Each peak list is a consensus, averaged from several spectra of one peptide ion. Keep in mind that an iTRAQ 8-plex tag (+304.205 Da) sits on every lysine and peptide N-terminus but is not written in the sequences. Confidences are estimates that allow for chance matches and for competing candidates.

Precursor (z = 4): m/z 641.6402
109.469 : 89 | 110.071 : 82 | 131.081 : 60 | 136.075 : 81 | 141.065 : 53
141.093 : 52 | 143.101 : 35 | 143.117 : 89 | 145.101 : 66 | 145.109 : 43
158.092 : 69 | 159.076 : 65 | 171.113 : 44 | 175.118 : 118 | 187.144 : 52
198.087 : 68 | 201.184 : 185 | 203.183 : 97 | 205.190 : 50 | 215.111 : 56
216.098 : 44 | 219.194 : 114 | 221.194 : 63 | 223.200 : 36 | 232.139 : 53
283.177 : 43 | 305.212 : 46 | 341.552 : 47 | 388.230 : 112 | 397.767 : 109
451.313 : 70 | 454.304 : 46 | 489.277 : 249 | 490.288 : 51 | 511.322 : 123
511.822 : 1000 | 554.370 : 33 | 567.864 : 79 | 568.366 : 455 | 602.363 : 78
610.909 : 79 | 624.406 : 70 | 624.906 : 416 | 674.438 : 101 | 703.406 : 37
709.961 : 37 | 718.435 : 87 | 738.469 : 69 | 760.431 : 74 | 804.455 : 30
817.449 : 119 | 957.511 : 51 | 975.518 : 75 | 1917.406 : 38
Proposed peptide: GKIDILVAGIGTGGTITGVGR
Estimated confidence: confident, 99%
Modified residues: only the fixed ones | Explained intensity: 69% | From protein: Cysteine synthase, chloroplastic/chromoplastic (OASB, P47999) | Taxon: Arabidopsis thaliana
Identified fragments:
131.081 int(GT-CO)
141.065 int(GT-H2O)
143.117 int(VA-CO)
158.092 y1-NH3
159.076 int(GT)
171.113 int(VA)
175.118 y1
198.087 int(GTG-H2O)
215.111 y2-NH3
216.098 int(GTG)
232.139 y2
305.212 cleaved tag
388.230 y4
397.767 b2 2+
454.304 b3 2+
489.277 y5
490.288 y5 13C
511.822 b4 2+
568.366 b5 2+
602.363 y6
624.906 b6 2+
674.438 b7 2+
703.406 y7
709.961 b8 2+
738.469 b9 2+
760.431 y8
817.449 y9
957.511 y11-H2O
975.518 y11

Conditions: The biological material was derived from Arabidopsis thaliana. Fragmentation used: HCD.